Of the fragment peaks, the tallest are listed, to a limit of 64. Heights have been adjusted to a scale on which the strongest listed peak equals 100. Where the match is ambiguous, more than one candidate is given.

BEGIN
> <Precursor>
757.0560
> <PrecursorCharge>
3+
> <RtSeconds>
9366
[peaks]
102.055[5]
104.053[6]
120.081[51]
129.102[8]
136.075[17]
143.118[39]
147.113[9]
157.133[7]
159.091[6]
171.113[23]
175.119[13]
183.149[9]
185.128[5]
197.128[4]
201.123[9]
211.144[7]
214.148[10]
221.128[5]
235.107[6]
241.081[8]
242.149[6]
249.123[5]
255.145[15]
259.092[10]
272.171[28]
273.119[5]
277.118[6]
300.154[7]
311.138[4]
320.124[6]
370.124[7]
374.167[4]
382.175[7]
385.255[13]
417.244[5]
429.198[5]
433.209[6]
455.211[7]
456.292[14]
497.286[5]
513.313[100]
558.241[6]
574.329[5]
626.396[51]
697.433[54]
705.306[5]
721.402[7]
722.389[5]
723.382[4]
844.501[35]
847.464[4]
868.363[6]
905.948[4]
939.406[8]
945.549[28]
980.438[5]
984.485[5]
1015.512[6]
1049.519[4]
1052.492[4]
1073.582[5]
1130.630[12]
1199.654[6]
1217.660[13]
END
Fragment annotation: {"102.055": "immonium E", "120.081": "immonium F", "136.075": "immonium Y", "143.118": "a2", "157.133": "int. AL-CO", "171.113": "b2", "175.119": "y1", "183.149": "int. LP-CO", "185.128": "int. AL", "201.123": "int. LS", "211.144": "int. LP", "221.128": "int. TF-CO", "235.107": "int. YA", "241.081": "int. EE-H2O", "242.149": "int. ALG", "249.123": "int. TF", "255.145": "y2-NH3", "259.092": "int. EE", "272.171": "y2", "273.119": "int. SGQ", "277.118": "int. EF", "300.154": "b3", "311.138": "int. FY", "374.167": "int. SGQT", "382.175": "int. FYA", "385.255": "y3", "429.198": "b4", "456.292": "y4", "513.313": "y5", "558.241": "b5", "626.396": "y6", "697.433": "y7", "705.306": "b6", "844.501": "y8", "868.363": "b7", "939.406": "b8", "945.549": "y9", "1052.492": "b9", "1130.630": "y11", "1199.654": "y12-H2O", "1217.660": "y12"}
Match: GIEEEFYALSGQTFALGALPR
Confidence in the match: high
Other candidates: none found
Formula: C104H157N25O32 | Calculated monoisotopic mass: 2268.1426 Da | Error: +1.6 ppm | Specificity: one end was not made by the enzyme | Order not shown by the fragments: G1-I2, G11-Q12

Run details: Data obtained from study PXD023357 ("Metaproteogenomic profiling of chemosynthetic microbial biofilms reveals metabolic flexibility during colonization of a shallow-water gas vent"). Conditions of this sample: organism: microbial mat metagenome (Epsilon- and Gammaproteobacteria); material: filamentous microbial biofilm; setting: shallow-water marine gas vent, about 3 m depth; extract: total protein, Laemmli buffer and urea, in-gel trypsin digest; method: label-free nanoLC-MS/MS, C18, Q Exactive HF, data-dependent acquisition. Proteins were subjected to digestion with trypsin.